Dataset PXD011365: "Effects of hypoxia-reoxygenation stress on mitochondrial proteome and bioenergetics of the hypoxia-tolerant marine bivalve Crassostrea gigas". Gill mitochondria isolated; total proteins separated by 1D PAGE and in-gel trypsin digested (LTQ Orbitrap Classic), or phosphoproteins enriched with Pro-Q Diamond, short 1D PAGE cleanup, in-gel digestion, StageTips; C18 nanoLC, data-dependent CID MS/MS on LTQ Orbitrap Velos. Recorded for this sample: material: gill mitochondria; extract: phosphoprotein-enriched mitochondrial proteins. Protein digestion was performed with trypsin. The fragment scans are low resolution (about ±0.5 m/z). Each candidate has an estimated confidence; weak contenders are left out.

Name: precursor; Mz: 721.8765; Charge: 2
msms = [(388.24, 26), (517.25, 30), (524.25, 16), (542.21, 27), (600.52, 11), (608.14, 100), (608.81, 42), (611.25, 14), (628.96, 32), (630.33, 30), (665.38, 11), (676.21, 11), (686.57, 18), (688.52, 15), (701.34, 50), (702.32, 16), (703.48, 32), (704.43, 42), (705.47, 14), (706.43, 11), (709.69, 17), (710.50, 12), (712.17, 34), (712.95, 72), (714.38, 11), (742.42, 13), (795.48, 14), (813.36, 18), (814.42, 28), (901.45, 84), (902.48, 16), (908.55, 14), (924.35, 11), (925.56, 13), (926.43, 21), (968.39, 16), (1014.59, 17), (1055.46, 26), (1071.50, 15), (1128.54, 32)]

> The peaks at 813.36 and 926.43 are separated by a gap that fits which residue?
The difference is 113.07, which corresponds to leucine or isoleucine (L/I), residue mass 113.08.

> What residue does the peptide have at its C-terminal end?
It is lysine (K).

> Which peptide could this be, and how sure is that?
* DAGAGGLSLAIEGPSK, probability 99%

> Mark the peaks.
ion	m/z
y9	901.45
prec-H2O^2	712.95
y7	701.34
y14^2	628.96
y12	1128.54
y6	630.33
y5	517.25
y8	814.42
b7	542.21
y4	388.24
b12	1055.46
b11	926.43
b10	813.36
y10	1014.59
b7-H2O	524.25
y9 isotope	902.48
y7 isotope	702.32
y11	1071.50
b8-H2O	611.25
b9	742.42
a9	714.38
y13^2	600.52

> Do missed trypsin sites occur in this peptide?
Zero.

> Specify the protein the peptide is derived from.
Filamin-C (CGI_10003521, K1PW06), residues 2245 to 2260 (other genes whose proteins hold it: 2).

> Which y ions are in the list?
y4, y5, y6, y7, y8, y9, y10, y11, y12, y13 and y14.

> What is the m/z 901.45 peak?
The peak at m/z 901.45 is assigned to y9, which represents the last 9 residues (SLAIEGPSK), charge 1+.